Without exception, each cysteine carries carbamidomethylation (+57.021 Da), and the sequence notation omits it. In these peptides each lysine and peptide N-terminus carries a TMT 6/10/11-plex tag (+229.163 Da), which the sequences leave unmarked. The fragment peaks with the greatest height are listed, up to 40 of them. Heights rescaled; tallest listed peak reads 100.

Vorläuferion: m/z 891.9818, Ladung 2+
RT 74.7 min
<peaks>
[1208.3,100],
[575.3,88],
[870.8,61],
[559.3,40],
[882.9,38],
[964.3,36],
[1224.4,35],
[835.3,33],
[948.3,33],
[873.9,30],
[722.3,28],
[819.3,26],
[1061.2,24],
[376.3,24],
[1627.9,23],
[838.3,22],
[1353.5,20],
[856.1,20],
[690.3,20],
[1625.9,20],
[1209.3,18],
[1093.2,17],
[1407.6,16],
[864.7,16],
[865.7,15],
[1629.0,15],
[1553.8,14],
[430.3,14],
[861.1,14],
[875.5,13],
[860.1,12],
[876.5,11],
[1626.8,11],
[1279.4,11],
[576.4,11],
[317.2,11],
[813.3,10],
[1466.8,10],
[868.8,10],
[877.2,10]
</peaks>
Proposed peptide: SIEYLEEDAQK
Probability correct: 0.99
Close rivals: none
Modified residues: only the fixed ones; Elemental formula: C73[13C]8H129N15[15N]2O27; Calculated monoisotopic mass: 1781.9453 Da; Matched intensity: 66%; Backbone bonds with an ion: 10 of 10; Taxon: Homo sapiens; Observed mass: 1781.949 Da
Fragment annotation: 317.2 = b1; 376.3 = y1; 430.3 = b2; 559.3 = b3; 575.3 = y3; 576.4 = y3+i; 690.3 = y4; 722.3 = b4; 819.3 = y5; 835.3 = b5; 882.9 = precursor-H2O²⁺; 948.3 = y6; 964.3 = b6; 1061.2 = y7; 1093.2 = b7; 1208.3 = b8; 1209.3 = b8+i; 1224.4 = y8; 1279.4 = b9; 1353.5 = y9; 1407.6 = b10; 1466.8 = y10

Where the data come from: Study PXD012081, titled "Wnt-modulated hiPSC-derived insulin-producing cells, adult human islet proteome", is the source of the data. The specimen is from Homo sapiens. Conditions of this sample: run type: fraction series; material: hiPSC-derived pancreatic endocrine cells and adult pancreatic islets (mixed in TMT pool); extract: basic pH reversed-phase peptide fraction. The peptides come from proteins digested with trypsin. Tandem mass spectra were obtained on Orbitrap Fusion by means of CID fragmentation. Low-resolution MS/MS; allow 0.5 m/z on fragment masses.